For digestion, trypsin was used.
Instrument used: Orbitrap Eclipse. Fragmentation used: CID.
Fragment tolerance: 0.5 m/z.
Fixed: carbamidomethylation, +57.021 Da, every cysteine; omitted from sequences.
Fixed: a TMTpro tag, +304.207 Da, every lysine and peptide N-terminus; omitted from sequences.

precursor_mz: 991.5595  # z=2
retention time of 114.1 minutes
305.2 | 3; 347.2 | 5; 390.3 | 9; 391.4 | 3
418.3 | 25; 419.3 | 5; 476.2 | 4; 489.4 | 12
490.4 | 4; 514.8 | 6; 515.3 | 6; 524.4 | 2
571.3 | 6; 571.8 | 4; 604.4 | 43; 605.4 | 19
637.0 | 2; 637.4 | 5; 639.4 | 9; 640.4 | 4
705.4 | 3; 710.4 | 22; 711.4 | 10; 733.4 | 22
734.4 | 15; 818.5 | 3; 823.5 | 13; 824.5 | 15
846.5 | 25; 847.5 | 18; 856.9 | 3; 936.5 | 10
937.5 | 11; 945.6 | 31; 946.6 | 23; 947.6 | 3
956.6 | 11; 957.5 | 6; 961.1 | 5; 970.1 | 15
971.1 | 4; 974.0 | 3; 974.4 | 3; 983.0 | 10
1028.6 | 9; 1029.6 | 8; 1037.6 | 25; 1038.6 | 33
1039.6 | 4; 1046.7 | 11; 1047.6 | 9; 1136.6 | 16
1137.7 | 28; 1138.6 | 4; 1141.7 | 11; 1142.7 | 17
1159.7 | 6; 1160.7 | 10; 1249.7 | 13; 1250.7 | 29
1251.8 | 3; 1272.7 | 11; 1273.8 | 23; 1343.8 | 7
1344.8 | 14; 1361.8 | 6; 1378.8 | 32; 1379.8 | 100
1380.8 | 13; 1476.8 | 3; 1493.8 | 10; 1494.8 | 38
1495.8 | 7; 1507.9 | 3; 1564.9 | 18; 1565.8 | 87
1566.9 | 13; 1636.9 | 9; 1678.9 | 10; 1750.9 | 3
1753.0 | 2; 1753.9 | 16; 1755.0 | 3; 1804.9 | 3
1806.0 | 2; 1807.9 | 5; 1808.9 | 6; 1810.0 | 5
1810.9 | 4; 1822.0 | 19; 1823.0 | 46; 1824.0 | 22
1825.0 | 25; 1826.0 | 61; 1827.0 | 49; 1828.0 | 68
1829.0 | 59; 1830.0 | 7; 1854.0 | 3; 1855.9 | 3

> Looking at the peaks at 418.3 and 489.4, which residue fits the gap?
A residue mass of 71.0, that of alanine (A), matches the observed gap of 71.1.

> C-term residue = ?
Arginine, symbol R.

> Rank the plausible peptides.
LADELVTLLAYEATR
Probability correct: 99%

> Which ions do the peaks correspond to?
y3 347.2
a1 390.3
b1 418.3
b1 isotope 419.3
y4 476.2
b2 489.4
b2 isotope 490.4
b3 604.4
b3 isotope 605.4
y5 639.4
y5 isotope 640.4
a4 705.4
y6 710.4
y6 isotope 711.4
b4 733.4
a5 818.5
y7 823.5
b5 846.5
y8 936.5
b6 945.6
b6 isotope 946.6
b7-H2O 1028.6
b7-H2O isotope 1029.6
y9 1037.6
b7 1046.7
b7 isotope 1047.6
y10 1136.6
b8-H2O 1141.7
b8 1159.7
y11 1249.7
b9 1272.7
b10 1343.8
y12-NH3 1361.8
y12 1378.8
y13-NH3 1476.8
y13 1493.8
y14 1564.9
b14 1807.9
b14 isotope 1808.9

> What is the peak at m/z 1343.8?
That's b10 at m/z 1343.8, in other words the first 10 residues (LADELVTLLA), charge 1+.

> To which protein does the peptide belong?
Uracil phosphoribosyltransferase (upp, A0ABY3WU00), residues 31 to 45.

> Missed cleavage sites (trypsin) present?
No.